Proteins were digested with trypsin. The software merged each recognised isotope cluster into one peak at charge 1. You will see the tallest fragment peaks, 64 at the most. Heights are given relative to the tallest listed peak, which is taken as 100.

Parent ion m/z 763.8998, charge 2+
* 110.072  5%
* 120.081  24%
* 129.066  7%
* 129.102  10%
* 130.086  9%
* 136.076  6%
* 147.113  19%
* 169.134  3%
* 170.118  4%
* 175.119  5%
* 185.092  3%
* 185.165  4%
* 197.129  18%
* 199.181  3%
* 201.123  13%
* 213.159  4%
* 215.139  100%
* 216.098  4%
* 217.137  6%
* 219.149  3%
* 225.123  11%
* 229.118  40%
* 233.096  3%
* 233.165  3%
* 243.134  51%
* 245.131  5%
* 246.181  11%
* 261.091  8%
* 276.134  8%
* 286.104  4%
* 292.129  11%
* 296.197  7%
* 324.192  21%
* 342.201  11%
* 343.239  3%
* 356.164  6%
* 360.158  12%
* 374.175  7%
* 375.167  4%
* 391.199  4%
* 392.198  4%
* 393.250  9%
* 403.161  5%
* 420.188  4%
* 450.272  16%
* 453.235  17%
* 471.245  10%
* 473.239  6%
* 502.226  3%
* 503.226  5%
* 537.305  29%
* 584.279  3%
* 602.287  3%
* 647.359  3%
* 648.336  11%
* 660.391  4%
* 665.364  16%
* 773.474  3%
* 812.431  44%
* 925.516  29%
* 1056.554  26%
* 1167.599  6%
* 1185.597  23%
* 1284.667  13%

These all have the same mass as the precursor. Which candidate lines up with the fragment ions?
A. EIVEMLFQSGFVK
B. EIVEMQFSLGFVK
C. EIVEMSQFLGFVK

A, that is, EIVEMLFQSGFVK.

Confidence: 0.99
Fragment matches: {"120.081": "immonium F", "129.102": "y1-H2O", "130.086": "y1-NH3", "147.113": "y1", "185.165": "IV-CO internal", "201.123": "VE-CO internal", "213.159": "IV internal", "215.139": "a2", "216.098": "QS internal", "217.137": "ML-CO internal", "225.123": "b2-H2O", "229.118": "VE internal", "233.096": "EM-CO internal", "243.134": "b2", "245.131": "ML internal", "246.181": "y2", "261.091": "EM internal", "276.134": "FQ internal", "292.129": "SGF internal", "324.192": "b3-H2O", "342.201": "b3", "356.164": "EML-H2O internal", "360.158": "VEM internal", "374.175": "EML internal", "391.199": "SGFV internal", "392.198": "MLF internal", "393.250": "y3", "420.188": "FQSG internal", "450.272": "y4", "453.235": "b4-H2O", "471.245": "b4", "537.305": "y5", "584.279": "b5-H2O", "602.287": "b5", "648.336": "y6-NH3", "665.364": "y6", "812.431": "y7", "925.516": "y8", "1056.554": "y9", "1185.597": "y10", "1284.667": "y11"}